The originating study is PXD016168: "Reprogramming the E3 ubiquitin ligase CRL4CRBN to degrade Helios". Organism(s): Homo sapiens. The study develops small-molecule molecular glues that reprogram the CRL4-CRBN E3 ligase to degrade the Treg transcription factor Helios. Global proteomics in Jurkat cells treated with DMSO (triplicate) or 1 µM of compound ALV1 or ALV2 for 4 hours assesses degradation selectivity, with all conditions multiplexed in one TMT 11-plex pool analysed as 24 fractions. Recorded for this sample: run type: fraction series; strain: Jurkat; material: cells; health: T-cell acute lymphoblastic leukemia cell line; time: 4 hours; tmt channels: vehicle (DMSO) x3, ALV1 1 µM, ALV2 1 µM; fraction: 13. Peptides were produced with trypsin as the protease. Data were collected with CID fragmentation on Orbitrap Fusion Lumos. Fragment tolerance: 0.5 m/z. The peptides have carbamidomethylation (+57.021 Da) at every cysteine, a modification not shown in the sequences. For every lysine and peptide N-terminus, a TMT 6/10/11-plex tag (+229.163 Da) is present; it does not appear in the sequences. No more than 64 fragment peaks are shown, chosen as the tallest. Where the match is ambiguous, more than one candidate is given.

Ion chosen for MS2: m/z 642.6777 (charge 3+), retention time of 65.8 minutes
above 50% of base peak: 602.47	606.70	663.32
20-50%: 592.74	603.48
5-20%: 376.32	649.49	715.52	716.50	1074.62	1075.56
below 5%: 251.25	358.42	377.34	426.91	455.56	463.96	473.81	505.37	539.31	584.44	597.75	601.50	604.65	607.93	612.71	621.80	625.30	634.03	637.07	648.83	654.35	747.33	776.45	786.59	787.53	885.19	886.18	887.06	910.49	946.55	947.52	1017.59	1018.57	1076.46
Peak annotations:
y(1): 376.32
y(3): 602.47
y(5)²⁺: 426.91
b(5): 786.59
b(6): 946.55
b(7): 1017.59
b(8): 1074.62
y(9)²⁺ or b(9)²⁺: 606.70
y(10)²⁺ or b(10)²⁺: 663.32
y(4) or b(4): 715.52
p-H2O³⁺: 637.07
y(1)+i: 377.34
y(3)+i: 603.48
b(6)+i: 947.52
Interpretation: ENELACAGHLPEK (confidence 99%)
Chemical formula: C77[13C]8H138N20[15N]2O26S
Monoisotopic mass: 1925.0082 Da
Precursor error: +1.6 ppm
Cleavages seen: 6 of 12
Source protein: KATNB1-like protein 1 (KATNBL1, Q9H079)
Position in protein: 101-113
Observed mass: 1925.011 Da
Stretches of unproven order: E1-A5, H9-L10, P11-E12